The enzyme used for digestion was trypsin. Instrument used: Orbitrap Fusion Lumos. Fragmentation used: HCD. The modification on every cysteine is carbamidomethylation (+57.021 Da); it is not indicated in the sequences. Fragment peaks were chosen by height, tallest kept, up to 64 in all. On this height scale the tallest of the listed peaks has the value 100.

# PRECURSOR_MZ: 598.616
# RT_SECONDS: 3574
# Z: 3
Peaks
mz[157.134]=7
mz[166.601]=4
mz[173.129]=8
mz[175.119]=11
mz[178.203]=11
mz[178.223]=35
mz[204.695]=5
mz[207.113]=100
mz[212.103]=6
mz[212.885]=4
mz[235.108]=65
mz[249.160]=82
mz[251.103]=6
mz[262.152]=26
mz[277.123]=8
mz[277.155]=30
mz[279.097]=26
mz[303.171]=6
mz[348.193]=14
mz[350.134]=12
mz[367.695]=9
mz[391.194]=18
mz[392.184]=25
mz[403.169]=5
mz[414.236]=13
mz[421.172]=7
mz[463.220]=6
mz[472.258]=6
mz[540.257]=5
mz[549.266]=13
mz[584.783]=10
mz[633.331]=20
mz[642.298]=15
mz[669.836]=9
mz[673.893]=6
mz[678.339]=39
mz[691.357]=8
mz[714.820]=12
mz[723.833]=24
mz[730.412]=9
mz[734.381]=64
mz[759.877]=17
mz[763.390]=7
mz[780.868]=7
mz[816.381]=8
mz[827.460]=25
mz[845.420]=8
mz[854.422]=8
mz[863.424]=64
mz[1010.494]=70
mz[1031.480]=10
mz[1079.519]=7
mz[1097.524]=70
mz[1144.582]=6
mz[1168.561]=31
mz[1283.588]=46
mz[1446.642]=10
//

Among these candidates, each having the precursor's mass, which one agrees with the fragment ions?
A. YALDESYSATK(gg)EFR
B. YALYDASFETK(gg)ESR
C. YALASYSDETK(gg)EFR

Option B: YALYDASFETK(gg)ESR. For the b and y ions, the match counts are 6 for A, 18 for B and 5 for C.

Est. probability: 99%
Identified fragments: 175.119 is y1; 262.152 is y2; 391.194 is y3; 633.331 is y4; 734.381 is y5; 367.695 is y5²⁺; 863.424 is y6; 1010.494 is y7; 1097.524 is y8; 549.266 is y8²⁺; 1168.561 is y9; 584.783 is y9²⁺; 1283.588 is y10; 642.298 is y10²⁺; 1446.642 is y11; 723.833 is y11²⁺; 235.108 is b2; 348.193 is b3; 845.420 is y6-H2O; 1079.519 is y8-H2O; 540.257 is y8-H2O²⁺; 714.820 is y11-H2O²⁺; 207.113 is a2; 249.160 is int LY-CO; 251.103 is int YD-CO; 277.155 is int LY; 279.097 is int YD; 350.134 is int YDA; 392.184 is int LYD; 421.172 is int DASF; 463.220 is int ALYD